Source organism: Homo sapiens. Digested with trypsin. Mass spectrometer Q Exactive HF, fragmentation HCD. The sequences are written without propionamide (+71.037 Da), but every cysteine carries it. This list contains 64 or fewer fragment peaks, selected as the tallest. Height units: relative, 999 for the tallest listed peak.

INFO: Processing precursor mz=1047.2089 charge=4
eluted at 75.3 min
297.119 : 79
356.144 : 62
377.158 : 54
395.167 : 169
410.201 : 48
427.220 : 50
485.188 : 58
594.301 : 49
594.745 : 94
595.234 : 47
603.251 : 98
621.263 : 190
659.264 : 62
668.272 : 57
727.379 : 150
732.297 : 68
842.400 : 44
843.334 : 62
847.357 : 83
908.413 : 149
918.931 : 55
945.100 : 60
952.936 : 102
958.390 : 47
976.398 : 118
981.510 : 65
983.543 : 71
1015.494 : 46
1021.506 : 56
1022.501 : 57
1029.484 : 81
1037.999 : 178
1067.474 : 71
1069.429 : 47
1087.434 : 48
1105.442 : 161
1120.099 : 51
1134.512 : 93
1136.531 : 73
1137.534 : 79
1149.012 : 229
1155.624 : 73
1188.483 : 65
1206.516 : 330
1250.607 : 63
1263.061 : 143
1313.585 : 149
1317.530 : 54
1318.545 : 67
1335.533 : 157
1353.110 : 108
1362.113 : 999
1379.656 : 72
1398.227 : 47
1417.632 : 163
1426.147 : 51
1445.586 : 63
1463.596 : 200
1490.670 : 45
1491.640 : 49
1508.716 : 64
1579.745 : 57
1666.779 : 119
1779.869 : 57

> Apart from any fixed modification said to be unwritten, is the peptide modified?
No, nothing to report.

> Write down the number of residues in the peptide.
Residues: 33.

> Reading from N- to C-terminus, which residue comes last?
Arginine, written R.

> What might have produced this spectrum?
EHQPEPEEETEQPTLDYNDQIEREDYEDFEYIR (99%)

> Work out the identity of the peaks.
{"int(EPE)": 356.144, "b3-18": 377.158, "b3": 395.167, "int(PTLD)": 427.220, "int(EPEE)": 485.188, "b10-18^2+": 594.745, "b10-17^2+": 595.234, "b5-18": 603.251, "b5": 621.263, "b11-18^2+": 659.264, "b11^2+": 668.272, "y5": 727.379, "b12^2+": 732.297, "y6": 842.400, "b7": 847.357, "y21^3+": 908.413, "y14^2+": 952.936, "b8-18": 958.390, "b8": 976.398, "y16^2+": 1067.474, "b9-18": 1087.434, "b9": 1105.442, "y8": 1134.512, "y17^2+": 1149.012, "b10-18": 1188.483, "y18^2+": 1206.516, "y19^2+": 1263.061, "y20^2+": 1313.585, "b11-18": 1317.530, "b11-18 isotope": 1318.545, "b11": 1335.533, "y21-18^2+": 1353.110, "y21^2+": 1362.113, "y22-17^2+": 1417.632, "y22^2+": 1426.147, "b12-18": 1445.586, "b12": 1463.596, "y23^2+": 1490.670}

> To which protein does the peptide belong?
Adipocyte enhancer-binding protein 1 (AEBP1, Q8IUX7), residues 219 to 251.